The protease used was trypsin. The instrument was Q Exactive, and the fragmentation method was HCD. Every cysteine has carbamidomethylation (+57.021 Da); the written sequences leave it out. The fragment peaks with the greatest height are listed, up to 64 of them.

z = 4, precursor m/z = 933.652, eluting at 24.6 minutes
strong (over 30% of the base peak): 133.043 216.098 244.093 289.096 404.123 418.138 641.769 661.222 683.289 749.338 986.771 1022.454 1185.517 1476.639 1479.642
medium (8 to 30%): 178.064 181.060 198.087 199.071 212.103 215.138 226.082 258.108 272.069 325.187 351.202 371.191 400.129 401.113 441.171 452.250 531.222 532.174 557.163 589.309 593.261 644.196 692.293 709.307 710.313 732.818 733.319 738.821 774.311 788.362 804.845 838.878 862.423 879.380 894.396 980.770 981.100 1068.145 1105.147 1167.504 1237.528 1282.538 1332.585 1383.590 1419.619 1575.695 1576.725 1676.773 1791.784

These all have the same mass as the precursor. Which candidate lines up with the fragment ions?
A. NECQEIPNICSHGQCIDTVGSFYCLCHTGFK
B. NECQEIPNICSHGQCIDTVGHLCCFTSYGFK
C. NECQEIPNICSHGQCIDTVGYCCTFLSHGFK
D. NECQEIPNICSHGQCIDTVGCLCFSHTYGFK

Candidate A. Ion types: b and y; matched: 24 for A, 19 for B, 18 for C and 18 for D.

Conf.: near certain, 99%
Identified fragments: imm C(cam) 133.043; PN internal 212.103; a2 216.098; b2-H2O 226.082; b2 244.093; QE internal 258.108; CQ internal 289.096; IPN internal 325.187; y3 351.202; QEI internal 371.191; ECQ-H2O internal 400.129; b3 404.123; ECQ internal 418.138; y4 452.250; CQEI internal 531.222; y5 589.309; y9++ 593.261; b5-NH3 644.196; b5 661.222; PNICSH internal 709.307; y11++ 710.313; y12++ 738.821; y6 749.338; b6 774.311; y13++ 788.362; y14++ 838.878; y7 862.423; y25+++ 986.771; y8 1022.454; y9-H2O 1167.504; y9 1185.517; y21++ 1237.528; y10 1332.585; y11 1419.619; y12 1476.639; y25++ 1479.642; y13 1575.695; y15 1791.784